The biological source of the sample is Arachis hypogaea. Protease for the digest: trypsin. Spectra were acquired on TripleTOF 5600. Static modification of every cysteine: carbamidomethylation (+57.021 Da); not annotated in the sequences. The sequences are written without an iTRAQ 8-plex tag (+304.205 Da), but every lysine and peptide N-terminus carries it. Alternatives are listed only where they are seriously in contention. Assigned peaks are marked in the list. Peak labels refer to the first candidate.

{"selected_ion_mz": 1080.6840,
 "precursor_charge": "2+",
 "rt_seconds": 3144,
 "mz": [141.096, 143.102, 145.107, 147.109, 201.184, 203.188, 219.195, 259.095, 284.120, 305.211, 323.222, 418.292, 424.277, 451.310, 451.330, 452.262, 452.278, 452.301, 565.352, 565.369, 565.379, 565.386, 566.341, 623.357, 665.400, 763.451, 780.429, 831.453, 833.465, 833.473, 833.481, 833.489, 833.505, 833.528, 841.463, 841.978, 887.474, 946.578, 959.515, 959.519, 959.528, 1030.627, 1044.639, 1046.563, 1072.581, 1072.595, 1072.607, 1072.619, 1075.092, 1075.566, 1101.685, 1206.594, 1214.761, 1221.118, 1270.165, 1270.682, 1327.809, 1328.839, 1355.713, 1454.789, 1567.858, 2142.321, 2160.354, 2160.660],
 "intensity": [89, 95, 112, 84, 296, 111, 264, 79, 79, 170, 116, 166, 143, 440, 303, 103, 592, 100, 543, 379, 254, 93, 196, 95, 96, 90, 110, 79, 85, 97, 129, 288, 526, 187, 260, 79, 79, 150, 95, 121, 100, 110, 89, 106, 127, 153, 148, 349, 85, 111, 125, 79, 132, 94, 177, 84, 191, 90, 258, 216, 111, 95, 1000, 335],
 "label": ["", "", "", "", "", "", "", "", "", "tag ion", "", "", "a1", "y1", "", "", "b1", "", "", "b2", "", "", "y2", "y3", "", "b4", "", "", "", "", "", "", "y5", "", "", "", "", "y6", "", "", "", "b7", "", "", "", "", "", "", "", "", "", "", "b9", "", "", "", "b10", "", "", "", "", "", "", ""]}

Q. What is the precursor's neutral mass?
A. M = (m/z − 1.00728) × 2 = 2159.353 Da.

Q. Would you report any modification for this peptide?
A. No.

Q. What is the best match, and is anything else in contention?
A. FLPTGPIALLPIGDK (very high, 99%)